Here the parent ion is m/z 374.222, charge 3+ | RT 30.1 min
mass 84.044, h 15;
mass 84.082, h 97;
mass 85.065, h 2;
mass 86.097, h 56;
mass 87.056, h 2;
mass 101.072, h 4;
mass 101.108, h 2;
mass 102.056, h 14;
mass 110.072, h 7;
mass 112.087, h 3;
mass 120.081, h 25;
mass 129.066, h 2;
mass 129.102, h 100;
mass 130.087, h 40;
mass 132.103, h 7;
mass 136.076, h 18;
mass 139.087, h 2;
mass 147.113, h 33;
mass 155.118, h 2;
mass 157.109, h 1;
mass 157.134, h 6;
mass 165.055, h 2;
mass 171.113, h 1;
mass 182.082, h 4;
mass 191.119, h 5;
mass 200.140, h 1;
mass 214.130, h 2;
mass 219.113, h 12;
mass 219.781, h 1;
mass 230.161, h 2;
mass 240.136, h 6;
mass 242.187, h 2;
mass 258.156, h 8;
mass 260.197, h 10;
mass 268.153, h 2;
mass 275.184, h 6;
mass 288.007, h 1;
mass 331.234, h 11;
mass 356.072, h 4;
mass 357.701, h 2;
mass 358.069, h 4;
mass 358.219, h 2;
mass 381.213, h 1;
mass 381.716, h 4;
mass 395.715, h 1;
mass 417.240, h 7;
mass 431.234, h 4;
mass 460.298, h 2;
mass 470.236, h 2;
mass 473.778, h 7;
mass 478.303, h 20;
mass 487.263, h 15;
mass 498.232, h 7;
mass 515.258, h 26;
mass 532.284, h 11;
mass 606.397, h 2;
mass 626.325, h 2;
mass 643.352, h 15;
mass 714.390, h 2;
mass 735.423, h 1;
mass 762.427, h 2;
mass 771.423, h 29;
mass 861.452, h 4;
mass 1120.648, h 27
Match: RTQEKFALK (99%)
PTMs: none
Chemical formula: C50H85N15O14
Intensity explained: 76%
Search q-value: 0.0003
From protein: MAP kinase-activated protein kinase 2 (MAPKAPK2, P49137)
Protein's organism: Homo sapiens
Measured neutral mass: 1119.644 Da
Order not fixed by the main ion series: R1-T2, Q3-E4
Ion assignments:
mass 84.044, h 15, ann imm(E-H2O);
mass 84.082, h 97, ann imm(K-NH3);
mass 85.065, h 2, ann ?;
mass 86.097, h 56, ann imm(L/I);
mass 87.056, h 2, ann ?;
mass 101.072, h 4, ann imm(Q);
mass 101.108, h 2, ann imm(K);
mass 102.056, h 14, ann imm(E);
mass 110.072, h 7, ann ?;
mass 112.087, h 3, ann imm(R-NH3);
mass 120.081, h 25, ann imm(F);
mass 129.066, h 2, ann ?;
mass 129.102, h 100, ann y1-H2O;
mass 130.087, h 40, ann y1-NH3;
mass 132.103, h 7, ann ?;
mass 136.076, h 18, ann ?;
mass 139.087, h 2, ann ?;
mass 147.113, h 33, ann y1;
mass 155.118, h 2, ann ?;
mass 157.109, h 1, ann ?;
mass 157.134, h 6, ann ?;
mass 165.055, h 2, ann ?;
mass 171.113, h 1, ann ?;
mass 182.082, h 4, ann ?;
mass 191.119, h 5, ann ?;
mass 200.140, h 1, ann ?;
mass 214.130, h 2, ann ?;
mass 219.113, h 12, ann ?;
mass 219.781, h 1, ann ?;
mass 230.161, h 2, ann a2;
mass 240.136, h 6, ann ?;
mass 242.187, h 2, ann y2-H2O;
mass 258.156, h 8, ann b2;
mass 260.197, h 10, ann y2;
mass 268.153, h 2, ann ?;
mass 275.184, h 6, ann ?;
mass 288.007, h 1, ann ?;
mass 331.234, h 11, ann y3;
mass 356.072, h 4, ann ?;
mass 357.701, h 2, ann ?;
mass 358.069, h 4, ann ?;
mass 358.219, h 2, ann a3;
mass 381.213, h 1, ann ?;
mass 381.716, h 4, ann ?;
mass 395.715, h 1, ann b6^2;
mass 417.240, h 7, ann ?;
mass 431.234, h 4, ann b7^2;
mass 460.298, h 2, ann ?;
mass 470.236, h 2, ann ?;
mass 473.778, h 7, ann ?;
mass 478.303, h 20, ann y4;
mass 487.263, h 15, ann a4;
mass 498.232, h 7, ann b4-NH3;
mass 515.258, h 26, ann b4;
mass 532.284, h 11, ann ?;
mass 606.397, h 2, ann y5;
mass 626.325, h 2, ann b5-NH3;
mass 643.352, h 15, ann b5;
mass 714.390, h 2, ann ?;
mass 735.423, h 1, ann ?;
mass 762.427, h 2, ann ?;
mass 771.423, h 29, ann ?;
mass 861.452, h 4, ann b7;
mass 1120.648, h 27, ann precursor

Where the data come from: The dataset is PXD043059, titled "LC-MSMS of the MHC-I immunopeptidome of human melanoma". The specimen is from Homo sapiens. The peptides were analyzed without enzymatic digestion. Data were collected on orbitrap.